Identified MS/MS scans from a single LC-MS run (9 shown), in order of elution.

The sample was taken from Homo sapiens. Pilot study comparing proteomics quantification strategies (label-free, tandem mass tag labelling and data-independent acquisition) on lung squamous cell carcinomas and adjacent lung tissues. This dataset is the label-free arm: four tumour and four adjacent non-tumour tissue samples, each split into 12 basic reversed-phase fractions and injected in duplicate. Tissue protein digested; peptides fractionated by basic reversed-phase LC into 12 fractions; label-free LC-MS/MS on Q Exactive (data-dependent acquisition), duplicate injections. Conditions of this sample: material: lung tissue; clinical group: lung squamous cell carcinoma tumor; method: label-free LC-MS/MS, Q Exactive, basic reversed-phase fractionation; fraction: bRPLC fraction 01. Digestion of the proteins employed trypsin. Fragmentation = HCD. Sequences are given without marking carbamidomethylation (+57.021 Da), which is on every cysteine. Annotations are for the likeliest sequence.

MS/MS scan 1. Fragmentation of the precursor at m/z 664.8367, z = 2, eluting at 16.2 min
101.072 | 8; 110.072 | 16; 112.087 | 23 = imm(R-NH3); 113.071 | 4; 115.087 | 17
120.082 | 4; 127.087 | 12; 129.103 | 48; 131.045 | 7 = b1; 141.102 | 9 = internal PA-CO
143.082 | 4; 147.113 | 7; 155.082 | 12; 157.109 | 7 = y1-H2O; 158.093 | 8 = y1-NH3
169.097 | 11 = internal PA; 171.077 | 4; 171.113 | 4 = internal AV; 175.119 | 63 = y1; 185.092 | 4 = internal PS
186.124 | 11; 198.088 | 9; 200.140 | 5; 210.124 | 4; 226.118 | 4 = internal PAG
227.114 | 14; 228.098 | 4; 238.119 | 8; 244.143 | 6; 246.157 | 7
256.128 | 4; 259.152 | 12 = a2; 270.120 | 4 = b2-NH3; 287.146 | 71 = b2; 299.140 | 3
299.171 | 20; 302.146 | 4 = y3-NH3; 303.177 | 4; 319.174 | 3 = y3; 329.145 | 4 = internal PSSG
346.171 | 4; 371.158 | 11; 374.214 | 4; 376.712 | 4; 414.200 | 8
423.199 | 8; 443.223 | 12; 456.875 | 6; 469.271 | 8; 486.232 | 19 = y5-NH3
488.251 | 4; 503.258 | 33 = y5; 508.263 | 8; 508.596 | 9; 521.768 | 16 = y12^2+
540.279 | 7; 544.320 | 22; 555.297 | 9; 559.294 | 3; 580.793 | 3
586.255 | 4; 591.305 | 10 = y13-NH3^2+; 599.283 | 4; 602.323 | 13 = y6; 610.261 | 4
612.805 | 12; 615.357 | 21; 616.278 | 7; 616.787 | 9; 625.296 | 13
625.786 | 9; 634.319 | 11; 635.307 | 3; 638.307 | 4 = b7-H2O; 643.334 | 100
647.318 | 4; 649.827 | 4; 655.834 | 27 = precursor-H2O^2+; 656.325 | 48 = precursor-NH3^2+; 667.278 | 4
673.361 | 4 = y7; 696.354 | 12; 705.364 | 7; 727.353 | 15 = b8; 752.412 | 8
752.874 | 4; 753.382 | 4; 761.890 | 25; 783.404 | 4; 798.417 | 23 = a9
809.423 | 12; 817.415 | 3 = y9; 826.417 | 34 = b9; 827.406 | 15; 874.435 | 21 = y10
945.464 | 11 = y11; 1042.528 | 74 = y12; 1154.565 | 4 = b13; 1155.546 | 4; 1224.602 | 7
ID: (carb)-SRPAGGSAVPSSGR 99%
Modified residues: carbamylation on the N-terminus
Molecular formula: C52H89N21O20
Theoretical neutral mass: 1327.6593 Da

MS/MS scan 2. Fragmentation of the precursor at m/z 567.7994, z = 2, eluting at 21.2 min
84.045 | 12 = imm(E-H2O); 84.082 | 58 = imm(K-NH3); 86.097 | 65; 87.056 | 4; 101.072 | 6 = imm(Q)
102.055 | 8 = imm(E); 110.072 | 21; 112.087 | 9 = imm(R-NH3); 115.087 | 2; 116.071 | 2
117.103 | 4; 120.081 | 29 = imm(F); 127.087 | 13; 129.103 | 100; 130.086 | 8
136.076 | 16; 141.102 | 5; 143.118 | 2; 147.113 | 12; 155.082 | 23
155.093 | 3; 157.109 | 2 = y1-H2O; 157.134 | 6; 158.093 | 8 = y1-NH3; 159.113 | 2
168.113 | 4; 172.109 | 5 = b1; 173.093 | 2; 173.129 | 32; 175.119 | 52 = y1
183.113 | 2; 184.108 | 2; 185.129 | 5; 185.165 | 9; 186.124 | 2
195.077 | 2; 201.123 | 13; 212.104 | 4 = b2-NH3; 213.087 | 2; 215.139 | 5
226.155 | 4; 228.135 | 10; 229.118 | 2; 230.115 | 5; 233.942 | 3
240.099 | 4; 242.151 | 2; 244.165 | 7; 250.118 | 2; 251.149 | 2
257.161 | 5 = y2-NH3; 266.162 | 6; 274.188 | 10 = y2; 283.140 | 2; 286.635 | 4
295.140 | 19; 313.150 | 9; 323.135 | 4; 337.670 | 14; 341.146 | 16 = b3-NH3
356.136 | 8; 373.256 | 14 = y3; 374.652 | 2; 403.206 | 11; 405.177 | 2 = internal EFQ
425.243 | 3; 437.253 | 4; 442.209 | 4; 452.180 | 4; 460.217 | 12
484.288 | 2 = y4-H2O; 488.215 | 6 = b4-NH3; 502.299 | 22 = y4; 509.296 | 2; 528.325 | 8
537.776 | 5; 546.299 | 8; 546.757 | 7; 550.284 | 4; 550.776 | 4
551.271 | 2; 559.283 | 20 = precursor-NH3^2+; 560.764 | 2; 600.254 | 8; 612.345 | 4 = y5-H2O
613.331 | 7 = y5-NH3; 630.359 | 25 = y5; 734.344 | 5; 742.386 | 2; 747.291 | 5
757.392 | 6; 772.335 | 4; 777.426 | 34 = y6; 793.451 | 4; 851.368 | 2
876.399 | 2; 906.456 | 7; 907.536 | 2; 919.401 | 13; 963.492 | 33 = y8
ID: (carb)-KGEFQEVVR 99%
Modified residues: carbamylation on the N-terminus
Molecular formula: C49H79N15O16
Theoretical neutral mass: 1133.5829 Da

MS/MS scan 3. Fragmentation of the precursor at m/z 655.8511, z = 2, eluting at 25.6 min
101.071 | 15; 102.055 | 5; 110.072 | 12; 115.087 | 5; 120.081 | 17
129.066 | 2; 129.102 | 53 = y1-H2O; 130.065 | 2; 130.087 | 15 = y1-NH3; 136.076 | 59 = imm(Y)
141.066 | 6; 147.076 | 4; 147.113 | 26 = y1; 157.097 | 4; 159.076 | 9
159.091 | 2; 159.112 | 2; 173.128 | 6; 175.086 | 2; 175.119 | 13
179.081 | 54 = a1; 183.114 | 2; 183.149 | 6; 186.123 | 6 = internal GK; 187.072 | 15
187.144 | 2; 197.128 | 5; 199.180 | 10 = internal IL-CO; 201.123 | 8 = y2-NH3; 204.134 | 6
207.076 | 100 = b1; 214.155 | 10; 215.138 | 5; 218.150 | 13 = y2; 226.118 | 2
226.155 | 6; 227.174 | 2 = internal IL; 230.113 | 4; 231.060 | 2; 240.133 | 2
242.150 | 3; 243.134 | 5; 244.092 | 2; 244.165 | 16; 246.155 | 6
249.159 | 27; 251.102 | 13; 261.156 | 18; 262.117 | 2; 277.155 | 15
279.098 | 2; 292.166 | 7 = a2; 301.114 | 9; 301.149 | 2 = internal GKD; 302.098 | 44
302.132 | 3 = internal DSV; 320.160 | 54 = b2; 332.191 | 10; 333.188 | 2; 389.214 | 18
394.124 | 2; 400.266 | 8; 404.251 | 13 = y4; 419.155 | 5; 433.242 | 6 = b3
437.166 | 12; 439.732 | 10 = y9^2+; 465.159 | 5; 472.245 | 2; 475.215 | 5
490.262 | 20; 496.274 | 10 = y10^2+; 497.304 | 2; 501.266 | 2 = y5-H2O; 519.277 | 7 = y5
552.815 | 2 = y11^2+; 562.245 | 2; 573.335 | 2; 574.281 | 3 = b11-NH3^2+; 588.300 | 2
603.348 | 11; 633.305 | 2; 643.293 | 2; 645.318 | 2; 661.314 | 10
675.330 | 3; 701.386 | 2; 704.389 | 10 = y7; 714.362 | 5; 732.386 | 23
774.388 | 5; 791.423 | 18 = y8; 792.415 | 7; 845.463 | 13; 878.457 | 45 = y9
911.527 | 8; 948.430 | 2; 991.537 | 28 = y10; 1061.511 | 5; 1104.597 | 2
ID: (carb)-YILSSGKDSVAK 99%
Modified residues: carbamylation on the N-terminus
Molecular formula: C57H95N15O20
Theoretical neutral mass: 1309.6878 Da

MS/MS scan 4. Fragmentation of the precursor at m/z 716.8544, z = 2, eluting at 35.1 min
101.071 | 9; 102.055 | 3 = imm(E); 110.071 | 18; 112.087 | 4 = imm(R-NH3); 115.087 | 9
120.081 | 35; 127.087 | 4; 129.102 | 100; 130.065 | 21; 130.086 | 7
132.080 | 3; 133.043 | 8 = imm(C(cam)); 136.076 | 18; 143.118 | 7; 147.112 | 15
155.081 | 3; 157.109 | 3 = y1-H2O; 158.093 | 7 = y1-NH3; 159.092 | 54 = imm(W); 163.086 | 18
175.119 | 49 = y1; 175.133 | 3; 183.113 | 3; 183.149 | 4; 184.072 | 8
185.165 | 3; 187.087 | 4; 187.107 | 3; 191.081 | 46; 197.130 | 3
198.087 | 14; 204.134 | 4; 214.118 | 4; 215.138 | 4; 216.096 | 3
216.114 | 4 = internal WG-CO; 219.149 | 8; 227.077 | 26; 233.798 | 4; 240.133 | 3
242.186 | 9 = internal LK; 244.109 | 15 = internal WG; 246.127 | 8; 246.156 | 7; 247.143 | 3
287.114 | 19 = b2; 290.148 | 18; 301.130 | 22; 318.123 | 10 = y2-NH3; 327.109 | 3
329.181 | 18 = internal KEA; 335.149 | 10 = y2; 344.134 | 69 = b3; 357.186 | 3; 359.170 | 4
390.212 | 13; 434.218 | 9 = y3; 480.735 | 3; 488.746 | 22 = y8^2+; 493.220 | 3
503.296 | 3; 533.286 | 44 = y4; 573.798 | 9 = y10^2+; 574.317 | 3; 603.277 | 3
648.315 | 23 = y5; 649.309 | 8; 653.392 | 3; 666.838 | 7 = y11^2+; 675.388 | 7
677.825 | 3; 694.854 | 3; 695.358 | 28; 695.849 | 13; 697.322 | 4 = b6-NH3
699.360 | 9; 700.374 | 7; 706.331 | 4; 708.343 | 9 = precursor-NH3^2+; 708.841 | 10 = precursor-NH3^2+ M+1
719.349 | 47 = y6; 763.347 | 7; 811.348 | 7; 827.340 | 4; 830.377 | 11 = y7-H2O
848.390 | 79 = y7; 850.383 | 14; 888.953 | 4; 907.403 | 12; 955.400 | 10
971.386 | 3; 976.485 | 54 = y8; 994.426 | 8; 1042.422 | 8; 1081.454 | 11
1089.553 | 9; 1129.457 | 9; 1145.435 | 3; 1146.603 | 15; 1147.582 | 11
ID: (carb)-GWGLKEADVVCR 99%
Modified residues: carbamylation on the N-terminus
Molecular formula: C61H97N19O19S
Theoretical neutral mass: 1431.6929 Da

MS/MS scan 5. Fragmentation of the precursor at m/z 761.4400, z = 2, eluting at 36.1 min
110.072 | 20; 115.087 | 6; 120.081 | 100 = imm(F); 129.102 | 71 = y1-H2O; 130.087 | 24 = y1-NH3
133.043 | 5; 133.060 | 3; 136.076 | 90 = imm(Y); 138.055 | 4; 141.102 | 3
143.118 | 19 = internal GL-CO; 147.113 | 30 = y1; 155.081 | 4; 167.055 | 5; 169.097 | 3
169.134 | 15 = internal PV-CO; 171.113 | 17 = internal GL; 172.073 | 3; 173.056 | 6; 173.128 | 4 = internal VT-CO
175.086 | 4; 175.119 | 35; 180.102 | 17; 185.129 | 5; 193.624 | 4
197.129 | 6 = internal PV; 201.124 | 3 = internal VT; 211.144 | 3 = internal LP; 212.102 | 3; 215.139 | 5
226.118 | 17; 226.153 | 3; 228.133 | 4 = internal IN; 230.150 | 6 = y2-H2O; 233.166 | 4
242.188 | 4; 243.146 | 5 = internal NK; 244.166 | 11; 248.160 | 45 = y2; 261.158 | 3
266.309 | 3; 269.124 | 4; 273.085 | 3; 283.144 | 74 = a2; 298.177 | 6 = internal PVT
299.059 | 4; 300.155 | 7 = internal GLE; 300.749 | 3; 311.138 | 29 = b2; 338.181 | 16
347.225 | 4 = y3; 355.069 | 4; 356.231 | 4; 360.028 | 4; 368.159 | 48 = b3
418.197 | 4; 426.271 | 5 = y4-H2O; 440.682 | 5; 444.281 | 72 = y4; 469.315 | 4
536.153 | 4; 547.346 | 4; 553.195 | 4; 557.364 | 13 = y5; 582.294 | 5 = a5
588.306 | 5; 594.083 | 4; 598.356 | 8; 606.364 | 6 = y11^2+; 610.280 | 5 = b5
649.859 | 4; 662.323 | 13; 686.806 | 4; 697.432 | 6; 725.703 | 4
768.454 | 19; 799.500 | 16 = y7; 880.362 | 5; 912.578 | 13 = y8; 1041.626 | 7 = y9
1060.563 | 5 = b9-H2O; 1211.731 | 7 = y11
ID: FYGLEINKLPVTK 99%
Modified residues: none
Molecular formula: C73H116N16O19
Theoretical neutral mass: 1520.8603 Da

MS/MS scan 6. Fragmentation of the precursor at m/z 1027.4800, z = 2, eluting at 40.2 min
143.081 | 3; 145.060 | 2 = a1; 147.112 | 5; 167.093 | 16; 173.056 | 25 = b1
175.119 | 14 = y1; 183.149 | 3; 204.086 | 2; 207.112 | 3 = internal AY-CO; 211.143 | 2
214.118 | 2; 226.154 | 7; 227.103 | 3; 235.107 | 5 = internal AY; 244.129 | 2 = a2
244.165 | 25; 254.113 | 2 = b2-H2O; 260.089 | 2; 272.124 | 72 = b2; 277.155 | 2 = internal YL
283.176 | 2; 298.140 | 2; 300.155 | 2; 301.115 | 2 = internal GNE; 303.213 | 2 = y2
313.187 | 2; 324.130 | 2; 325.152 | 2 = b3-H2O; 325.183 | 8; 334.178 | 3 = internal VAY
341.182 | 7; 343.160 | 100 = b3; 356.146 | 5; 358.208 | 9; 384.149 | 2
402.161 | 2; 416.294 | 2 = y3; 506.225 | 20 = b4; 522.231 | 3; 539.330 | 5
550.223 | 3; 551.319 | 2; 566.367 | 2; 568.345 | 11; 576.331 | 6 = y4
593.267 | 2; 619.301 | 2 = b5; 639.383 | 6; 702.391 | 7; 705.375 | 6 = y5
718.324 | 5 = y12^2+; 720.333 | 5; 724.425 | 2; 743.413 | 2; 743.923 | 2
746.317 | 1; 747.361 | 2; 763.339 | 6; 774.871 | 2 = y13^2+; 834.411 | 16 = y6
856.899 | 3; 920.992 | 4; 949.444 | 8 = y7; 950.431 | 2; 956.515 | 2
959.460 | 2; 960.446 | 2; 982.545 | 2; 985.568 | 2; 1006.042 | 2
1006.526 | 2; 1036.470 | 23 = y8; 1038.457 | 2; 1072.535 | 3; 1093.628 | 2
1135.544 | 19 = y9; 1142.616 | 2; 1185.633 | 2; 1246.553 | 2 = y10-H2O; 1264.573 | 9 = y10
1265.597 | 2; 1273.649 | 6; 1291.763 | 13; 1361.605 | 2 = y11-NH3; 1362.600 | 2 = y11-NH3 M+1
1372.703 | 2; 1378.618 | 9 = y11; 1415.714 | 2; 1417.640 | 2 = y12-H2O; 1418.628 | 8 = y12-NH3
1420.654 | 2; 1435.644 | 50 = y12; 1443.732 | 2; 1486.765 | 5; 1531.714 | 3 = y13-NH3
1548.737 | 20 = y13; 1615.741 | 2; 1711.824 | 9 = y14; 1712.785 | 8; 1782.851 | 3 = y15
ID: (carb)-EVAYLGNEVSDEECLKR 99%
Modified residues: carbamylation on the N-terminus
Molecular formula: C85H136N24O33S
Theoretical neutral mass: 2052.9422 Da

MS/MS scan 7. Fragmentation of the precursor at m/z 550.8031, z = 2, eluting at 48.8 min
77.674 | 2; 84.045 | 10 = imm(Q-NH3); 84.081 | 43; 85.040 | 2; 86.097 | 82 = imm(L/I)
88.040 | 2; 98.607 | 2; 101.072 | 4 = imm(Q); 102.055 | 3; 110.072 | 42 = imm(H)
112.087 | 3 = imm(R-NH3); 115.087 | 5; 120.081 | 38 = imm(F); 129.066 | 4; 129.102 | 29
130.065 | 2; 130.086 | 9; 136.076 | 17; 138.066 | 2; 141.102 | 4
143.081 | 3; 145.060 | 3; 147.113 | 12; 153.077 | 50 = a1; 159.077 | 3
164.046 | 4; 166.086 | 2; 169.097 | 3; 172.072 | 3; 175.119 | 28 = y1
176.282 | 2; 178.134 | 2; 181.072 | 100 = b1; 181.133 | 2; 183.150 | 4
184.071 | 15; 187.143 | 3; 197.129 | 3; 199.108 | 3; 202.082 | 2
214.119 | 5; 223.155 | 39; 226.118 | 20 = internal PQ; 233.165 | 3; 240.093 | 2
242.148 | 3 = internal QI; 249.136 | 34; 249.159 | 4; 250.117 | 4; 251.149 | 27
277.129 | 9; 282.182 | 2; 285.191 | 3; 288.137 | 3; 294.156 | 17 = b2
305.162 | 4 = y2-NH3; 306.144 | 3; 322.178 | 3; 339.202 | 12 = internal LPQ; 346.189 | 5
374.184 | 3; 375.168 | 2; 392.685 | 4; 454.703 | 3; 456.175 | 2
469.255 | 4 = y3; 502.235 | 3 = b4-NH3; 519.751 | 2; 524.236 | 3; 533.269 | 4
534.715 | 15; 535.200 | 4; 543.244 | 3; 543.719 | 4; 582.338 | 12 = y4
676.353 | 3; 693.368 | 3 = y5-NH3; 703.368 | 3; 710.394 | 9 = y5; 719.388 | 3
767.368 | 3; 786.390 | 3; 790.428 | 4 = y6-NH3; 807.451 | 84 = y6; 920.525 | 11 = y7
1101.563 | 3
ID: (carb)-HLPQIFFR 99%
Modified residues: carbamylation on the N-terminus
Molecular formula: C53H77N15O11
Theoretical neutral mass: 1099.5927 Da

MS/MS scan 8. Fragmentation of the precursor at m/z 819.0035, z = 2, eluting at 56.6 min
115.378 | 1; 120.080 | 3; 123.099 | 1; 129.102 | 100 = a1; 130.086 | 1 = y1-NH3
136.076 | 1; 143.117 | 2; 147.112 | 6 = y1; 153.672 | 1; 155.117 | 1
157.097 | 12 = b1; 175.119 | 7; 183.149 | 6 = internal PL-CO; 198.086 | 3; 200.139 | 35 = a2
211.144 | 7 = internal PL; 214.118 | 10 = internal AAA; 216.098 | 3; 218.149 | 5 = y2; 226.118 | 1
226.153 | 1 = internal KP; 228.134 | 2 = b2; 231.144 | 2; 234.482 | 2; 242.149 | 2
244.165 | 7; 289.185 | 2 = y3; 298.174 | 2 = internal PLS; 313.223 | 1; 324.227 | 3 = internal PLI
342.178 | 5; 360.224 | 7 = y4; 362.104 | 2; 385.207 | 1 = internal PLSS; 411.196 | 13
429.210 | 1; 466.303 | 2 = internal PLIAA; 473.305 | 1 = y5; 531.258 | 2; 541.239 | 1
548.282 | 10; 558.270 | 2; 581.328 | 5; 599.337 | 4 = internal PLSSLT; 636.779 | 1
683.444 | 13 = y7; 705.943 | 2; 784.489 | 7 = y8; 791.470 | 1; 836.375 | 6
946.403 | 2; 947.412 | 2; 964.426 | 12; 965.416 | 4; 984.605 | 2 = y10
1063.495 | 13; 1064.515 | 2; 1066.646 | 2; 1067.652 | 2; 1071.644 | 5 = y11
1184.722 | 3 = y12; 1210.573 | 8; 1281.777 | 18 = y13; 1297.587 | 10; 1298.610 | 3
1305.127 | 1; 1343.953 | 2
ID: (carb)-IAKPLSSLTPLIAAAK 99%
Modified residues: carbamylation on the N-terminus
Molecular formula: C75H133N19O21
Theoretical neutral mass: 1635.9923 Da

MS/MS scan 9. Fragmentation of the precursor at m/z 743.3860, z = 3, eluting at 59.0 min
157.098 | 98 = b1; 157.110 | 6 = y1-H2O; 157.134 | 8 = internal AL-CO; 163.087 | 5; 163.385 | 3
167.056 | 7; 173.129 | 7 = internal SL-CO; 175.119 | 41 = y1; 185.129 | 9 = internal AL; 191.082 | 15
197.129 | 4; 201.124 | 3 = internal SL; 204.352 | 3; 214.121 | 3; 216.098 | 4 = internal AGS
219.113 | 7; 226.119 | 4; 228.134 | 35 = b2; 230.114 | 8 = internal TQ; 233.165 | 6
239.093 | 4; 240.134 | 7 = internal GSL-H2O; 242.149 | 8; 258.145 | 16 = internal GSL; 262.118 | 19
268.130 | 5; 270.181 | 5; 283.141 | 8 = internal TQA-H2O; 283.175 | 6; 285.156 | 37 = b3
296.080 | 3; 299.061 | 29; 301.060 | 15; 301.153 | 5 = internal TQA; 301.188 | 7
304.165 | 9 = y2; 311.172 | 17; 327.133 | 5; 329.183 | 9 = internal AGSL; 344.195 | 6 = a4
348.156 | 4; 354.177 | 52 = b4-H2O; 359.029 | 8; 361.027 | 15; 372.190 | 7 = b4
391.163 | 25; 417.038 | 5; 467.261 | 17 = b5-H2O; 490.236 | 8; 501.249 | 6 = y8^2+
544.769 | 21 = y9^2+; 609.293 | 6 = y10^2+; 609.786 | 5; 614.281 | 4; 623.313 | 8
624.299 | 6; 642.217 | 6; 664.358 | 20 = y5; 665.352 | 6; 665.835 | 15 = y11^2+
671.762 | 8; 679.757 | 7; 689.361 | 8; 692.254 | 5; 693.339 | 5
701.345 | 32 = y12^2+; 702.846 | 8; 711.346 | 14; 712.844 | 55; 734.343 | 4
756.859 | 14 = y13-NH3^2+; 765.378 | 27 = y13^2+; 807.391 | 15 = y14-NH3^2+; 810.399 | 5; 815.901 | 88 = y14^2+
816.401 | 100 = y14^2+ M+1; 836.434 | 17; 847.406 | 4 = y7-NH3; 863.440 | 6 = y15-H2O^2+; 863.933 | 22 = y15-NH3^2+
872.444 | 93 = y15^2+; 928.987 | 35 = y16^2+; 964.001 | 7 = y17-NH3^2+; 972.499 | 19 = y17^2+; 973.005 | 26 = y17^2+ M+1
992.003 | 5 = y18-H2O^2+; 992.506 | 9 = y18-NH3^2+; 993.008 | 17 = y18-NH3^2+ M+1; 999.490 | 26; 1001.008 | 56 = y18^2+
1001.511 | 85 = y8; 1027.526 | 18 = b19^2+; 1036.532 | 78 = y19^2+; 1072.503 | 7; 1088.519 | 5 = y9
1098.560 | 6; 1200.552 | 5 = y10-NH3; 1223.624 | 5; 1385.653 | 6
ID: (carb)-LAGSLLTQALESHAEGFRER 99%
Modified residues: carbamylation on the N-terminus
Molecular formula: C95H154N30O32
Theoretical neutral mass: 2227.1345 Da